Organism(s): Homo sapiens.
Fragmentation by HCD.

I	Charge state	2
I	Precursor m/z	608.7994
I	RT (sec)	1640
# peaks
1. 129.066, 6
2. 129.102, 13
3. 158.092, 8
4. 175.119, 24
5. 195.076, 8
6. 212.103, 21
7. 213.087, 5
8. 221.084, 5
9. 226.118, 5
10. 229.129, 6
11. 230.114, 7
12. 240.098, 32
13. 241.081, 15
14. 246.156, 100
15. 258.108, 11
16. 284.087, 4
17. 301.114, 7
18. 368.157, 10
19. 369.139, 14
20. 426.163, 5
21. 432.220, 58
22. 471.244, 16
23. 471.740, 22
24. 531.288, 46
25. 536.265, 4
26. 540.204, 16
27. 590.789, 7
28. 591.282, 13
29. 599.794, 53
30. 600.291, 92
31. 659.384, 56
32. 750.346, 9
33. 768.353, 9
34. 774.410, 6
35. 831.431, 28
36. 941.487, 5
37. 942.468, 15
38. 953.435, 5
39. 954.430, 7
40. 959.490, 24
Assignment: QEQGDKVGEAR 99%
Elemental formula: C48H81N17O20; Calculated mass: 1215.5844 Da; Error: -0.1 ppm; Share of listed intensity explained: 87%; Bond coverage: 8 of 10; Source protein: G-protein-signaling modulator 1 (GPSM1, Q86YR5); Location: 137-147; Taxon: Homo sapiens; Neutral mass: 1215.584 Da; Stretches of unproven order: Q1-E2, G8-E9
Peak identities: y1-NH3 = 158.092, y1 = 175.119, y2-NH3 = 229.129, a2 = 230.114, b2-H2O = 240.098, b2-NH3 = 241.081, y2 = 246.156, b2 = 258.108, internal-QGD = 301.114, b3-H2O = 368.157, b3-NH3 = 369.139, b4-NH3 = 426.163, y4 = 432.220, y9-H2O++ = 471.244, y9-NH3++ = 471.740, y5 = 531.288, b5-H2O = 540.204, prec-H2O++ = 599.794, prec-NH3++ = 600.291, y6 = 659.384, b7-NH3 = 768.353, y7 = 774.410, y8 = 831.431, y9-H2O = 941.487, y9-NH3 = 942.468, b9-H2O = 953.435, y9 = 959.490